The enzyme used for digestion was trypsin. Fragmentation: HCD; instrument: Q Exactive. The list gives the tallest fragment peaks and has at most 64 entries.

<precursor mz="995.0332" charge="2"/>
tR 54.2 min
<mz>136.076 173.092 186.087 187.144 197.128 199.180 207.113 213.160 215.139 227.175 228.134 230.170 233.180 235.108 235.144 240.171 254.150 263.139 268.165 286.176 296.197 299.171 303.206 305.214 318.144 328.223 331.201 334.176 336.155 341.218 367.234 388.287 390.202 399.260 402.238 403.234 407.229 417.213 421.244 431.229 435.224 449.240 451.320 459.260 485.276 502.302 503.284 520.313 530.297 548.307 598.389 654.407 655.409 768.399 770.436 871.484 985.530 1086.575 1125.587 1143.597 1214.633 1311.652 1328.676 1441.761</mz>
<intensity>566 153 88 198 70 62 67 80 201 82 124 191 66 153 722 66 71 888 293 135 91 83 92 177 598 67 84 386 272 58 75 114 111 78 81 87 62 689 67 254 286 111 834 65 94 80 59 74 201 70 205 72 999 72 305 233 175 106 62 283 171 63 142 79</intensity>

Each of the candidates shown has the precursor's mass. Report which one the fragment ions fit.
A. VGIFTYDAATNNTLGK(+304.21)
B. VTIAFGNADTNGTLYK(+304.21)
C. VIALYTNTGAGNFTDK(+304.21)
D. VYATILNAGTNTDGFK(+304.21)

D, VYATILNAGTNTDGFK(+304.21). The number of matched b and y ions is 1 for A, 1 for B, 5 for C and 15 for D.

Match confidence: 0.99
Labelled peaks: 451.320: y1, 598.389: y2, 655.409: y3, 770.436: y4, 871.484: y5, 985.530: y6, 1086.575: y7, 1143.597: y8, 1214.633: y9, 1328.676: y10, 1441.761: y11, 263.139: b2, 334.176: b3, 435.224: b4, 548.307: b5, 1125.587: y8-H2O, 1311.652: y10-NH3, 417.213: b4-H2O, 530.297: b5-H2O, 235.144: a2, 407.229: a4, 520.313: a5, 173.092: internal AT, 186.087: internal NA, 187.144: internal TI-CO, 197.128: internal TI-H2O, 199.180: internal IL-CO, 207.113: internal YA-CO, 215.139: internal TI, 227.175: internal IL, 228.134: internal LN, 235.108: internal YA, 268.165: internal ATI-H2O, 286.176: internal ATI, 299.171: internal LNA, 318.144: internal YAT-H2O, 328.223: internal TIL, 336.155: internal YAT, 341.218: internal ILN, 399.260: internal ATIL, 449.240: internal YATI, 136.076: Y immonium, 305.214: intact tag